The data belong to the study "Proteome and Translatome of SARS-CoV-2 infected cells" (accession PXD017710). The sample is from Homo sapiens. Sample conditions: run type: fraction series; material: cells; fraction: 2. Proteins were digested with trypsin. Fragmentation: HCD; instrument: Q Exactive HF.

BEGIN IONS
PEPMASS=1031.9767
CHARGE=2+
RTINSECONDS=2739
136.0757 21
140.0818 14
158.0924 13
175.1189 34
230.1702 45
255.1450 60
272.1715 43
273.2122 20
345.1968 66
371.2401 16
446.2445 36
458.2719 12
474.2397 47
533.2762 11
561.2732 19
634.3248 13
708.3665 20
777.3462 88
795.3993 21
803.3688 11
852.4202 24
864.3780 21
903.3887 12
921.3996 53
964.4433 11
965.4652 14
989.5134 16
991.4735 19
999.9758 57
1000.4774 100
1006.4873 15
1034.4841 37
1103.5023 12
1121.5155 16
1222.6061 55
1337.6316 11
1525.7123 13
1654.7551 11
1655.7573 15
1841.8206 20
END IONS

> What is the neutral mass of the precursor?
2061.939 Da, where the mass equals 2 times (m/z − 1.00728).

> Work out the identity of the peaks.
{"175.1189": "y1+ +R", "272.1715": "y2+ +P", "371.2401": "y3+ +V", "458.2719": "y4+ +S", "708.3665": "y6+ +SY", "795.3993": "y7+ +S", "345.1968": "b1+ +(tmt)-D", "474.2397": "b2+ +E", "561.2732": "b3+ +S", "777.3462": "b5+ +TD", "864.3780": "b6+ +S", "921.3996": "b7+ +G", "1034.4841": "b8+ +L", "1121.5155": "b9+ +S", "158.0924": "y1-NH3+", "255.1450": "y2-NH3+", "965.4652": "y9-CH4SO+", "1222.6061": "y12-CH4SO+", "1337.6316": "y13-CH4SO+", "1525.7123": "y15-CH4SO+", "1654.7551": "y16-CH4SO+", "903.3887": "b7-H2O+", "1103.5023": "b9-H2O+", "446.2445": "a2+", "533.2762": "a3+", "1006.4873": "a8+", "999.9758": "p-CH4SO++", "136.0757": "Imm-Y", "230.1702": "tag ion", "1000.4774": "p-CH4SO++ isotope", "1655.7573": "y16-CH4SO+ isotope"}

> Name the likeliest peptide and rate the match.
(tmt)-DESTDSGLSM(ox)SSYSVPR
Est. probability: 0.99

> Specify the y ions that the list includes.
y1, y2, y3, y4, y6 and y7.

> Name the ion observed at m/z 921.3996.
The ion b7+ accounts for m/z 921.3996: the first 7 residues (DESTDSG), charge 1+.

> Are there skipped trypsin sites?
None.